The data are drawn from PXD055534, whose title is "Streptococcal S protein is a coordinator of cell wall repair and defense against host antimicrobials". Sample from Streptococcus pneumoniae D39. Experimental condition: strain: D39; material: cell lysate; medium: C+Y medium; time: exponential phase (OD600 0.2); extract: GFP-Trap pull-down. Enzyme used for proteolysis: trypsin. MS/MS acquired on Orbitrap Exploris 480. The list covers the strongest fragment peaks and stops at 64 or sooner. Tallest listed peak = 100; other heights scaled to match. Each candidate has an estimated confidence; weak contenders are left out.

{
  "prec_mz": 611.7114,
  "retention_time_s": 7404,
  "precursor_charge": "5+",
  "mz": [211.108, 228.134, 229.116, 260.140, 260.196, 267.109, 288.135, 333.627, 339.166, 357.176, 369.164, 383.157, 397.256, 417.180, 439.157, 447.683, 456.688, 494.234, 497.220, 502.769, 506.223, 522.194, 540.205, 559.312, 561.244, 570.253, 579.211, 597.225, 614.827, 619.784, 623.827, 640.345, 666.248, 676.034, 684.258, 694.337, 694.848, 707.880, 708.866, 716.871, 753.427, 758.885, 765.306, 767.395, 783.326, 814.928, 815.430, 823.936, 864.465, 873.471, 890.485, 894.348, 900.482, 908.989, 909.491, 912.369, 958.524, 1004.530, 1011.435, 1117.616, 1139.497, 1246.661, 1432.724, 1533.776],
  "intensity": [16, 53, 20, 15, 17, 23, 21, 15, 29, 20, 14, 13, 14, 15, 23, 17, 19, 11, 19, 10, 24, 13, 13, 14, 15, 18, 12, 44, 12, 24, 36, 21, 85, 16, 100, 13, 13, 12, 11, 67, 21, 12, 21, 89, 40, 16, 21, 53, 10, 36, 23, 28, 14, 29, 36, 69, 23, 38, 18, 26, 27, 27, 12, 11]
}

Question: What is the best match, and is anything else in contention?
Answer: HEGDTGSVEVQVAVLTWEINHLNEHIK
Confidence: confident, 99%

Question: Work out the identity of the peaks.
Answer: 211.108 int VE-H2O | 228.134 int VQ | 229.116 int VE | 260.140 int TW-CO | 260.196 y2 | 267.109 b2 | 288.135 int TW | 333.627 b7-H2O++ | 339.166 int EVQ-H2O | 357.176 int EVQ | 383.157 b8-H2O++ | 397.256 y3 | 417.180 int TWE | 439.157 b4 | 447.683 b9-H2O++ | 456.688 b9++ | 494.234 int EINH | 497.220 b10-H2O++ | 502.769 y8++ | 506.223 b10++ | 522.194 b5-H2O | 540.205 b5 | 559.312 y9++ | 561.244 b11-H2O++ | 570.253 b11++ | 579.211 b6-H2O | 597.225 b6 | 614.827 y10-H2O++ | 619.784 b12++ | 623.827 y10++ | 640.345 y5 | 666.248 b7-H2O | 684.258 b7 | 716.871 y11++ | 753.427 y6 | 758.885 y12-NH3++ | 767.395 y12++ | 783.326 b8 | 814.928 y13-H2O++ | 815.430 y13-NH3++ | 823.936 y13++ | 864.465 y14-H2O++ | 873.471 y14++ | 890.485 y7 | 900.482 y15-NH3++ | 908.989 y15++ | 909.491 y15++ M+1 | 912.369 b9 | 958.524 y16++ | 1004.530 y8 | 1011.435 b10 | 1117.616 y9 | 1139.497 b11 | 1246.661 y10 | 1432.724 y11 | 1533.776 y12

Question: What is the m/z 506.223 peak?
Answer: At m/z 506.223 the ion is b10++, which denotes the first 10 residues (HEGDTGSVEV), charge 2+.

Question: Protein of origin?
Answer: Small ribosomal subunit protein uS15 (rpsO, Q04JE2), residues 18 to 44.

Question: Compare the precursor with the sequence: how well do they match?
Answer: The calculated value is m/z 611.7114, and the resulting error is 0.0 ppm.